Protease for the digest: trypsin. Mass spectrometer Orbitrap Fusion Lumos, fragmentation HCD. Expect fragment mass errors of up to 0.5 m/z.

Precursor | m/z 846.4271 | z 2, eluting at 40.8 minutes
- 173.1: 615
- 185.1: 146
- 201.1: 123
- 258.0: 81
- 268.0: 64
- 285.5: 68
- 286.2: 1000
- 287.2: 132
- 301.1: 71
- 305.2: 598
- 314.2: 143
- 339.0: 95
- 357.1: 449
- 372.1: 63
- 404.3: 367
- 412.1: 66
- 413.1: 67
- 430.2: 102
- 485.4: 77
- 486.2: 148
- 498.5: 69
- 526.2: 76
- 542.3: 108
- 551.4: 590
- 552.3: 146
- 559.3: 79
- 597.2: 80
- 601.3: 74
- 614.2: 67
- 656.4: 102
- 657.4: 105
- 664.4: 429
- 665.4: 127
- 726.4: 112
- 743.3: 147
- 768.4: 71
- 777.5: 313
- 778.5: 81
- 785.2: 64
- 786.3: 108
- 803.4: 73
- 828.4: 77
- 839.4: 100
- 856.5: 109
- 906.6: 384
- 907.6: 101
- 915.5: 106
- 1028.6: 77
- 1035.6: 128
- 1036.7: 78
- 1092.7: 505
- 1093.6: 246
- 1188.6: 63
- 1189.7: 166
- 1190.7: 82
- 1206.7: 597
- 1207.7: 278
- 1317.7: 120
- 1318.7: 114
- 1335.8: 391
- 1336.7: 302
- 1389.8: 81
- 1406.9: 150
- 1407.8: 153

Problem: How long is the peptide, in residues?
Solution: 15 amino acid residues.

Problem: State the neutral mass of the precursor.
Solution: Computed: 1690.840 Da. Method: (m/z − 1.00728) × 2.

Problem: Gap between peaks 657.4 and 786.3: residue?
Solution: Here the gap is 128.9, a match for glutamate (E) with its residue mass of 129.0.

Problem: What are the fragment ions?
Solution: 173.1 -> b1 | 258.0 -> a2 | 268.0 -> b2-H2O | 286.2 -> b2 | 305.2 -> y3 | 357.1 -> b3 | 404.3 -> y4 | 486.2 -> b4 | 551.4 -> y5 | 552.3 -> y5 M+1 | 657.4 -> b6 | 664.4 -> y6 | 665.4 -> y6 M+1 | 768.4 -> b7-H2O | 777.5 -> y7 | 778.5 -> y7 M+1 | 786.3 -> b7 | 906.6 -> y8 | 907.6 -> y8 M+1 | 915.5 -> b8 | 1028.6 -> b9 | 1035.6 -> y9 | 1036.7 -> y9 M+1 | 1092.7 -> y10 | 1093.6 -> y10 M+1 | 1188.6 -> y11-H2O | 1189.7 -> y11-NH3 | 1190.7 -> y11-NH3 M+1 | 1206.7 -> y11 | 1207.7 -> y11 M+1 | 1317.7 -> y12-H2O | 1335.8 -> y12 | 1336.7 -> y12 M+1 | 1389.8 -> y13-NH3 | 1406.9 -> y13 | 1407.8 -> y13 M+1

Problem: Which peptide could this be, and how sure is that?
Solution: (carb)-ELAENGEEILFVGTK
Assignment confidence: high